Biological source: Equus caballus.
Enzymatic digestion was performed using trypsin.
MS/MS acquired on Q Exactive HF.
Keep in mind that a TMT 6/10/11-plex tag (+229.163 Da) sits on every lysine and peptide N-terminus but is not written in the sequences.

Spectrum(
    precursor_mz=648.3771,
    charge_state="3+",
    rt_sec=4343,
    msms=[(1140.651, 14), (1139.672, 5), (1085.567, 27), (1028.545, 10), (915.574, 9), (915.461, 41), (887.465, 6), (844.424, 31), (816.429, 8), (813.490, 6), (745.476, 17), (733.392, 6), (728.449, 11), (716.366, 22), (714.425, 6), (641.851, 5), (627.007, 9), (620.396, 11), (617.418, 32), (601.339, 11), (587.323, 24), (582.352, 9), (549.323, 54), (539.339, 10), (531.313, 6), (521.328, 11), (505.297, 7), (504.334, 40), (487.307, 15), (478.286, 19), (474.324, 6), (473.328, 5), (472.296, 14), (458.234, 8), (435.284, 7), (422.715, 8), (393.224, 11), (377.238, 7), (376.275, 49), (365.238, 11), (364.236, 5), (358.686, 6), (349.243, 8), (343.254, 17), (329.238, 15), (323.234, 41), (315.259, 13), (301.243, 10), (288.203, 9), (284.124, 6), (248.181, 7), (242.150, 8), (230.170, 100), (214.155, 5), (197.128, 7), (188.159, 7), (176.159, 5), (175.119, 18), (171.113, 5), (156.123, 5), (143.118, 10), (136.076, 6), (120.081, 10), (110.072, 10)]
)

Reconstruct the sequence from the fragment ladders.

The precursor appears at m/z 648.3771 with charge 3+; its neutral mass is 1942.109 Da.

y series, C-terminal end first, starting from the mass of water plus a proton (19.018):
y1 376.275: +357.257 = K(+229.16)
y2 504.334: +128.059 = Q
y3 617.418: +113.084 = L/I
y4 745.476: +128.058 = Q
y6 915.574: +170.098 = a gap that could be A + V, or G + L/I
MH+ minus the last y ion: 1027.54 = a gap (residues unknown)

b series, N-terminal end first, starting from the mass of a proton (1.007):
b1 343.254: +342.247 = L/I with the terminal +229.16
b2 472.296: +129.042 = E
b3 587.323: +115.027 = D
b4 716.366: +129.043 = E
b5 844.424: +128.058 = Q
b6 915.461: +71.037 = A
b7 1028.545: +113.084 = L/I
b8 1085.567: +57.022 = G

Given the precursor mass, the b ion at 1085.567 and the y ion at 745.476 break bonds that are 113.08 apart: L/I

Peptide matched to the spectrum: IEDEQALGIQLQK, computed mass 1942.114 Da. Telling L from I takes more than these masses.

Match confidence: 0.99
Ion assignments: 230.17: tag ion; 242.15: internal-ALG; 315.26: a1; 343.25: b1; 376.28: y1; 472.30: b2; 487.31: y2-17; 504.33: y2; 587.32: b3; 617.42: y3; 716.37: b4; 728.45: y4-17; 745.48: y4; 816.43: a5; 844.42: b5; 887.47: a6; 915.46: b6; 915.57: y6; 1028.55: b7; 1085.57: b8